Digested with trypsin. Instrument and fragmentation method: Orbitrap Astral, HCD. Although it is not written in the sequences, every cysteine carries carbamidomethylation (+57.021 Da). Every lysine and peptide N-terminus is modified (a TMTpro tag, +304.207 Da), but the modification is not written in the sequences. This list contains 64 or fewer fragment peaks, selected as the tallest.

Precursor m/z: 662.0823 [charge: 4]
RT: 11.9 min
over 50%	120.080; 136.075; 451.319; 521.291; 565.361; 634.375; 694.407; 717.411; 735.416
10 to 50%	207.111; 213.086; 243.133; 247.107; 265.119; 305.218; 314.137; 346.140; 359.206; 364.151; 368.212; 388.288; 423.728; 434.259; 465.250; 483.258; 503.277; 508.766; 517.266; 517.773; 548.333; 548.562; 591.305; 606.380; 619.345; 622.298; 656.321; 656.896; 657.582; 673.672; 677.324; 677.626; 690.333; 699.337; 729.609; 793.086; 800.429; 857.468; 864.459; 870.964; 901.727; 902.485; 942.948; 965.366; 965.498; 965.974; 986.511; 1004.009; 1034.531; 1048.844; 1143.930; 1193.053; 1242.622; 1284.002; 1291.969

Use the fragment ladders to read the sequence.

The precursor has m/z 662.0823 and charge 4+, which gives a neutral mass of 2644.300 Da.

y-ion ladder, read starting at the C-terminus, from H2O plus a proton (19.018):
y1 451.319: +432.301 = K(+304.21)
y2 565.361: +114.042 = N
y3 694.407: +129.046 = E
y4 857.468: +163.061 = Y
y5 986.511: +129.043 = E
Taking the last y ion from MH+ leaves 1658.80 = an open gap

Start at 1.007 (a proton) and follow the b series from the N-terminus:
b1 434.259: +433.252 = E with the terminal +304.21
b2 521.291: +87.032 = S
b3 634.375: +113.084 = L/I
b4 735.416: +101.041 = T
b5 864.459: +129.043 = E
b6 965.498: +101.039 = T

Given the precursor mass, the b ion at 965.498 and the y ion at 986.511 break bonds that are 694.31 apart: an open gap

Result: ESLTET[694.31 Da]EYENK, incomplete where a mass is shown. Mass does not tell L from I, so L stands for either.

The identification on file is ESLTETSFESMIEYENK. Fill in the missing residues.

SFESMI accounts for the 694.31 gap (calc. 694.300).
The peptide's calculated mass is 2644.308 Da.

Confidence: high, 99%
Fragment ions: 136.075 imm Y; 565.361 y2; 735.416 b4; 634.375 b3; 694.407 y3; 120.080 imm F; 451.319 y1; 717.411 b4-H2O; 521.291 b2; 434.259 b1; 857.468 y4; 986.511 y5; 864.459 b5; 965.498 b6; 1034.531 b7-H2O; 657.582 precursor-H2O^4+; 364.151 internal SFE; 346.140 internal SFE-H2O; 606.380 a3; 548.333 y2-NH3; 243.133 internal IE; 503.277 b2-H2O